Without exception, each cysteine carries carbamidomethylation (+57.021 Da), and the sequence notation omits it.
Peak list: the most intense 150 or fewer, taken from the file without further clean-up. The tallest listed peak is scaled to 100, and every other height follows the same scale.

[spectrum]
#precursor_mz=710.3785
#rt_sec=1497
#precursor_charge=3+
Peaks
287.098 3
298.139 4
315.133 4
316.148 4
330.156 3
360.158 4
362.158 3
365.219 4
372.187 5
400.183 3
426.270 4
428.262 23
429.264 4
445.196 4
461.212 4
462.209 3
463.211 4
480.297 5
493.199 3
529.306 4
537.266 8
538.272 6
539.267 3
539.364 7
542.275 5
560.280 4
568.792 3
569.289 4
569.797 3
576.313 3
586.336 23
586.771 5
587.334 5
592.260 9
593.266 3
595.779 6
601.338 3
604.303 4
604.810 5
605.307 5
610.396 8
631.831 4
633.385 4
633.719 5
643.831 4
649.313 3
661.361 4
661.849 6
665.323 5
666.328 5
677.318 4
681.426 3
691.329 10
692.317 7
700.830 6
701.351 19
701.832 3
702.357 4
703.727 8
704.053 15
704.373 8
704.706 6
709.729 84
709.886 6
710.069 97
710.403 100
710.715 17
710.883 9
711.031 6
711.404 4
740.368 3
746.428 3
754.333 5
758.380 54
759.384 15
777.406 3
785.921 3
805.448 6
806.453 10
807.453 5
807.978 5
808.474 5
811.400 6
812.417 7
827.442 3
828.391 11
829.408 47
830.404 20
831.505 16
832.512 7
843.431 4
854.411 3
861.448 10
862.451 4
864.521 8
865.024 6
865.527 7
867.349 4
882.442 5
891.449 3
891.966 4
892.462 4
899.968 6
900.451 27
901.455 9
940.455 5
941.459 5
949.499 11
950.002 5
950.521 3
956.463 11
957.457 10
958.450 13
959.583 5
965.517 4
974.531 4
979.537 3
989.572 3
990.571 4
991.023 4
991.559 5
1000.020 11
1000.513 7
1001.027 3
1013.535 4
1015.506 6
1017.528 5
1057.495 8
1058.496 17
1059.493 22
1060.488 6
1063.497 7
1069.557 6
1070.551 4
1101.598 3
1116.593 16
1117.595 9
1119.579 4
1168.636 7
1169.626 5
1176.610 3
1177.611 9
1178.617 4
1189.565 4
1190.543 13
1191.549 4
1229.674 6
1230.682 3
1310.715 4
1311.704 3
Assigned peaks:
ion	m/z
y4	428.262
y5	529.306
y6	586.336
y7	701.351
y8	758.380
y9	829.408
y10	900.451
y11	1013.535
y14	1310.715
b3	316.148
b4	445.196
b5	592.260
b6	691.329
b9	1017.528
b10	1116.593
b11	1229.674
b18²⁺	899.968
b19²⁺	949.499
y8-H2O	740.368
y9-H2O	811.400
y10-H2O	882.442
b3-H2O	298.139
b18-NH3²⁺	891.449
precursor-H2O³⁺	704.373
int(VKPT)	426.270
y4 13C	429.264
y6 13C	587.334
b5 13C	593.266
y7 13C	702.357
precursor-H2O³⁺ 13C	704.706
y8 13C	759.384
y9 13C	830.404
y10 13C	901.455
b19²⁺ 13C	950.002
b10 13C	1117.595
b11 13C	1230.682
Best hit: VTDEFVKPTVLAAGDGTPVGR
Probability correct: 99%
Modifications: none; Molecular formula: C94H153N25O31; Monoisotopic mass: 2128.1164 Da; Precursor mass error: -1.3 ppm; Taxon: Myxococcus xanthus; Observed mass: 2128.114 Da; Order not shown by the fragments: V1-D3, P8-T9, G20-R21
Probable second peptide in the scan: DLMTQYQGDFAK (2+, m/z 708.83): b3 360.158, y3 365.219, y5 537.266, y6 665.323, y7 828.391, y9 1057.495

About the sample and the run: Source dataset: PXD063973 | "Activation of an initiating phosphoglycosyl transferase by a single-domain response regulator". Sample: Myxococcus xanthus DK 1622. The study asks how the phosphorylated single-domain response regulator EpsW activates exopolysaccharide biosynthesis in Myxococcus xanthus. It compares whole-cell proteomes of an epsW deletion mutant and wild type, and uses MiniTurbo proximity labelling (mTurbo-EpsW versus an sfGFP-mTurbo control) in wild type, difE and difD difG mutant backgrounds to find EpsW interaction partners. Conditions of this sample: strain: DK1622 background; material: cells. Proteins were subjected to digestion with trypsin. The fragmentation method was HCD, and the measurements were made on Orbitrap Exploris 480.